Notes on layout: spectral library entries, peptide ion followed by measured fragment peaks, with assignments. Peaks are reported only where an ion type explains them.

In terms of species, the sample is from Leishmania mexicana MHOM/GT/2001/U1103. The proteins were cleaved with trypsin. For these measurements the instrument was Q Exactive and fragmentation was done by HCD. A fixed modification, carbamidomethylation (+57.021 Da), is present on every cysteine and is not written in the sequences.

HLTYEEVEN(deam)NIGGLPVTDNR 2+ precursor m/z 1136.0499
223.1550	84	a2+
251.1499	100	b2+
272.1356	14	y2-NH3+
289.1617	82	y2+
352.1978	16	b3+
422.1541	4	internal-YEE
497.2514	3	b4-H2O+
505.2404	4	y4+
515.2608	5	b4+
523.2050	6	internal-TYEE
626.2996	3	b5-H2O+
644.3114	5	b5+
701.3561	45	y6+
745.3498	4	a6+
773.3482	18	b6+
871.4693	6	y8+
872.4233	6	b7+
928.4846	19	y9+
1041.5675	7	y10+
1138.5924	4	y11-NH3+
1155.6121	75	y11+
1253.6182	7	y12-NH3+
1270.6405	28	y12+
1382.6514	4	y13-NH3+
1399.6786	14	y13+
1400.6843	18	y13+ M+1
2020.9540	7	y18+
Match confidence: near certain

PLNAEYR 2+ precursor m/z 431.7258
183.1493	76	a2+
186.0871	11	internal-NA
211.1435	20	b2+
228.1331	9	internal-LN
315.1292	13	internal-NAE
321.1554	25	y2-NH3+
325.1876	7	b3+
338.1821	66	y2+
467.2253	7	y3+
538.2620	23	y4+
635.2761	26	y5-NH3+
652.3039	100	y5+
765.3880	79	y6+
Match confidence: near certain

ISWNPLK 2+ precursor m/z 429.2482
183.1493	22	internal-PL-CO
201.1231	8	b2+
211.1438	15	internal-PL
212.1028	5	internal-NP
246.1233	12	internal-SW-CO
260.1966	17	y2+
274.1182	19	internal-SW
301.1290	14	internal-WN
325.1871	10	internal-NPL
339.2383	5	y3-H2O+
357.2493	100	y3+
369.1929	3	b3-H2O+
388.1605	10	internal-SWN
453.2812	4	y4-H2O+
454.2653	14	y4-NH3+
471.2925	23	y4+
485.2140	7	internal-SWNP
657.3713	12	y5+
744.4019	43	y6+
Match confidence: near certain

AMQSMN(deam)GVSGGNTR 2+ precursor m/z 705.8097
198.0873	13	internal-QS-H2O
203.0847	8	b2+
216.0983	11	internal-QS
331.1433	9	b3+
504.2484	10	y5+
591.2839	69	y6+
690.3486	15	y7+
747.3763	100	y8+
844.4026	19	y9-H2O+
862.3971	95	y9+
993.4395	42	y10+
1080.4774	42	y11+
1191.5017	14	y12-NH3+
Match confidence: near certain

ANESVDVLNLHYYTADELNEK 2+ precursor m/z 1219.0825
186.0874	89	b2+
228.1348	16	internal-LN
244.0924	69	internal-NE
245.0766	16	internal-DE
258.1448	75	y2-H2O+
273.1334	21	internal-HY-CO
276.1554	48	y2+
298.1028	42	b3-NH3+
301.1291	16	internal-HY
302.1339	18	internal-SVD
315.1310	70	b3+
365.1936	17	internal-NLH
373.1706	49	y3-NH3+
384.1508	48	b4-H2O+
385.1358	20	b4-NH3+
390.1982	100	y3+
402.1552	16	b4+
483.2186	15	b5-H2O+
503.2830	24	y4+
616.2533	37	b6+
632.3219	24	y5+
715.3232	19	b7+
818.3878	22	y7+
919.4361	48	y8+
1192.5961	22	b11+
1245.5597	74	y10+
1382.6255	43	y11+
1383.6252	47	y11+ M+1
Match confidence: near certain